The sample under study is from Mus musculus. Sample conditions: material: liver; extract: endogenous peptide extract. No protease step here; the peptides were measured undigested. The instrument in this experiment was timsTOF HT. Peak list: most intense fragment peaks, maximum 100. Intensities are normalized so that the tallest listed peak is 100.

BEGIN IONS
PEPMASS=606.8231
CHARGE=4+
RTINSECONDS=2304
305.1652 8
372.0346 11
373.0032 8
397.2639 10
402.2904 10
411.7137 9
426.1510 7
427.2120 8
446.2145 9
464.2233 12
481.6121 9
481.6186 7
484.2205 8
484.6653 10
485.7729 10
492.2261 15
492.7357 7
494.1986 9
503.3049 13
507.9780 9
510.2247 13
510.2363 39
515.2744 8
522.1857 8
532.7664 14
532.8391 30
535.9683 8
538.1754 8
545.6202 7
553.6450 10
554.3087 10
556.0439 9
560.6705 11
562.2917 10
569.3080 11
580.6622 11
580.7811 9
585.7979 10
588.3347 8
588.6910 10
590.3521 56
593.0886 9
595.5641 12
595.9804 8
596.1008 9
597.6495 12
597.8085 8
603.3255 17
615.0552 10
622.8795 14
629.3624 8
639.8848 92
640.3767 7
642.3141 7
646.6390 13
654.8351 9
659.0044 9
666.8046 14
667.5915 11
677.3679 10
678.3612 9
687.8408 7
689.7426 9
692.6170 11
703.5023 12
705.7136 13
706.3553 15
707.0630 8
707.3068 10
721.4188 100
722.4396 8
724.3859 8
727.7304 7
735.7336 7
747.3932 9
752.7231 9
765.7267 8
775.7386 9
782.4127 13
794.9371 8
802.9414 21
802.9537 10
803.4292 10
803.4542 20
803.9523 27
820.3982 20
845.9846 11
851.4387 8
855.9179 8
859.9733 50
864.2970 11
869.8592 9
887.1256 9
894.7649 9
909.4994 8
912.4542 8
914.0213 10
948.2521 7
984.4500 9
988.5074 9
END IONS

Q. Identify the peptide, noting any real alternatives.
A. IHSGDPVNYYVDTAVRHVLLR, 0.99

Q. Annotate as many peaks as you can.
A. y6++ at 397.2639, y9++ at 532.8391, y10++ at 590.3521, y11++ at 639.8848, y12++ at 721.4188, y13++ at 802.9537, y14++ at 859.9733, y15++ at 909.4994, y17+++ at 677.3679, b5 at 510.2363, b7 at 706.3553, b8 at 820.3982, b9++ at 492.2261, b17+++ at 642.3141, a7 at 678.3612

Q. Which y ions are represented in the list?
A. y6, y9, y10, y11, y12, y13, y14, y15 and y17.